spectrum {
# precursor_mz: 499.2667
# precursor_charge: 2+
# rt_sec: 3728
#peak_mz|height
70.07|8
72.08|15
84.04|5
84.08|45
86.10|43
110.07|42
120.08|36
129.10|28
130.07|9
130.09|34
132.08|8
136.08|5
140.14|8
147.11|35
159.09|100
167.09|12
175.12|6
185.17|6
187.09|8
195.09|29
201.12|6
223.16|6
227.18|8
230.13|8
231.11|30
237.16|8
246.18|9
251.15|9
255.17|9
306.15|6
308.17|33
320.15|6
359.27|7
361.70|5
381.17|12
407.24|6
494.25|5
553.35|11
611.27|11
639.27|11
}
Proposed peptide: (pyro)-QFWGHLVK
P(correct): 0.99
Mods: cyclisation to pyroglutamate on the N-terminus
Chemical formula: C50H68N12O10
Theoretical neutral mass: 996.5181 Da
Error: +0.7 ppm
Explained intensity: 84%
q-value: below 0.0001
From protein: Probable malate:quinone oxidoreductase 2 (mqo2, P65424)
Protein's organism: Staphylococcus aureus
What each peak is:
| m/z | ion |
|---|---|
| 72.08 | immonium V |
| 84.04 | a1 |
| 84.08 | immonium K-NH3 |
| 86.10 | immonium L/I |
| 110.07 | immonium H |
| 120.08 | immonium F |
| 129.10 | y1-H2O |
| 130.09 | y1-NH3 |
| 147.11 | y1 |
| 159.09 | immonium W |
| 167.09 | int GH-CO |
| 195.09 | int GH |
| 223.16 | int HL-CO |
| 231.11 | a2 |
| 246.18 | y2 |
| 251.15 | int HL |
| 308.17 | int GHL |
| 359.27 | y3 |
| 361.70 | y6-NH3²⁺ |
| 381.17 | int WGH |
| 407.24 | int GHLV |
| 494.25 | int WGHL |
| 553.35 | y5 |
| 611.27 | a5 |
| 639.27 | b5 |

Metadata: The sample material stems from Staphylococcus aureus. Conditions of this sample: strain: SA191REV (sequence type 239); material: cells; medium: LB. The sample was digested using trypsin. Data acquired on Q Exactive HF.